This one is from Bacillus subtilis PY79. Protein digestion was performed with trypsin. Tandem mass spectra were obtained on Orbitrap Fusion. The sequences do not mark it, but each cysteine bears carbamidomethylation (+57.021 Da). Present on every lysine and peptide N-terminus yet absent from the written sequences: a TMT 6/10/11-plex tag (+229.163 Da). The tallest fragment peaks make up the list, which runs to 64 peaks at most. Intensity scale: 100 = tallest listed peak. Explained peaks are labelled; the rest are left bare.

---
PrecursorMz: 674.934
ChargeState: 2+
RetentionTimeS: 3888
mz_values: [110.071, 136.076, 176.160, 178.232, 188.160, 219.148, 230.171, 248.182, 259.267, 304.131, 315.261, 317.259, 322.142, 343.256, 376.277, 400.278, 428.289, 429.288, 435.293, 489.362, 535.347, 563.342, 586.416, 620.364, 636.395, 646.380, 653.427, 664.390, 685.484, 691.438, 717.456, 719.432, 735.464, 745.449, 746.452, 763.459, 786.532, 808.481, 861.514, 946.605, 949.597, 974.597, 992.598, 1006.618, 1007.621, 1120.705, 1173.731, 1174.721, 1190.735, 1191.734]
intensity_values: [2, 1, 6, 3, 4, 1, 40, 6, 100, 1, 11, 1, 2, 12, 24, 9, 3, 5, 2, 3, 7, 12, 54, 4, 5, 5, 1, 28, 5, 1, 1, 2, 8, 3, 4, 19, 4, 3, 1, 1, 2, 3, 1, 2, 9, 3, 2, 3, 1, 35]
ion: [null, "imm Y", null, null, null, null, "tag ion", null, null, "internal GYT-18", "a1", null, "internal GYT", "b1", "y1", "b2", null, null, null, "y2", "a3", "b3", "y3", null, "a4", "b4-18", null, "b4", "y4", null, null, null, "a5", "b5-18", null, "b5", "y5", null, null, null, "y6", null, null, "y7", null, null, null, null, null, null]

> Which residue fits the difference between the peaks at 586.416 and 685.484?
The step is 99.068; valine (V) has residue mass 99.068 and matches it.

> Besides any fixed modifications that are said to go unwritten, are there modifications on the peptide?
No reportable modification.

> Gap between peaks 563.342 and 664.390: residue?
Difference 101.048, in line with threonine (T) (residue mass 101.048).

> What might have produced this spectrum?
LGYTVPIK [secure]

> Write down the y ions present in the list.
y1, y2, y3, y4, y5, y6 and y7.

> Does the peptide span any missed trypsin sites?
There are none.

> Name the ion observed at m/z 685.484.
The m/z 685.484 peak is y4, meaning the last 4 residues (VPIK), charge 1+.

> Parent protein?
Carboxylesterase (est, O32232), residues 102 to 109.